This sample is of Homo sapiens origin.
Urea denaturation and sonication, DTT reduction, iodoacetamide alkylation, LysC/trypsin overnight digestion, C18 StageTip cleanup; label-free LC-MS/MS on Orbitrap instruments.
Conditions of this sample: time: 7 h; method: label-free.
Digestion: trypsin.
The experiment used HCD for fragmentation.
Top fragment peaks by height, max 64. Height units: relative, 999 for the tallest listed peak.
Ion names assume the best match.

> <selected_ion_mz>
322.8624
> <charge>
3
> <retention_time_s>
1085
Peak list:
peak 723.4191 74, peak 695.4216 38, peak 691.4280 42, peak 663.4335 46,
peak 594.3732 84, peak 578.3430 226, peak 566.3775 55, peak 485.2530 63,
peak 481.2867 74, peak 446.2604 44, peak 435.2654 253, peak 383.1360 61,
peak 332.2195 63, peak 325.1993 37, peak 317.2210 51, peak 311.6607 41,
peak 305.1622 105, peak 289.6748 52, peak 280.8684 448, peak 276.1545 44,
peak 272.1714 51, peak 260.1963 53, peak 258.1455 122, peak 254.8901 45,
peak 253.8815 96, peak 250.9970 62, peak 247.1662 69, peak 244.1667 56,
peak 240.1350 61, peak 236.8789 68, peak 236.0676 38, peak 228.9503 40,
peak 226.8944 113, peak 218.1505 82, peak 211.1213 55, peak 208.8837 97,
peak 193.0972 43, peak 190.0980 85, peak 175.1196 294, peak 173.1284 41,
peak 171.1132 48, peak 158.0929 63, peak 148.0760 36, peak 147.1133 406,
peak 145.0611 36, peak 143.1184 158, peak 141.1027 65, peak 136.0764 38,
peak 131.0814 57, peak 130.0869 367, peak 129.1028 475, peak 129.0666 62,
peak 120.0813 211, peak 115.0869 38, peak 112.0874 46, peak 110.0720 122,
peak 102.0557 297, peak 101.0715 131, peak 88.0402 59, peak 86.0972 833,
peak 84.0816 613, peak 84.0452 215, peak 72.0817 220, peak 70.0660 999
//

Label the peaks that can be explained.
immonium P at 70.07, immonium V at 72.08, immonium E-H2O at 84.05, immonium K-NH3 at 84.08, immonium L/I at 86.10, immonium E at 102.06, immonium R-NH3 at 112.09, y1-H2O at 129.10, y1-NH3 at 130.09, a2 at 141.10, GI-CO internal at 143.12, y1 at 147.11, GI internal at 171.11, y2-H2O at 258.15, y2 at 276.15, b6^2 at 289.67, b3 at 325.20, y8^2 at 435.27, y4 at 446.26, b6 at 578.34, a7 at 663.43, b7 at 691.43

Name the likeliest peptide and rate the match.
PARPVGIEK - firm, 99%

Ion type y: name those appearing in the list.
y1, y2, y4 and y8.

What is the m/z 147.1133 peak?
mz=147.1133; ion=y1; description=the last residue (K), charge 1+

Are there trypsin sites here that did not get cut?
Zero.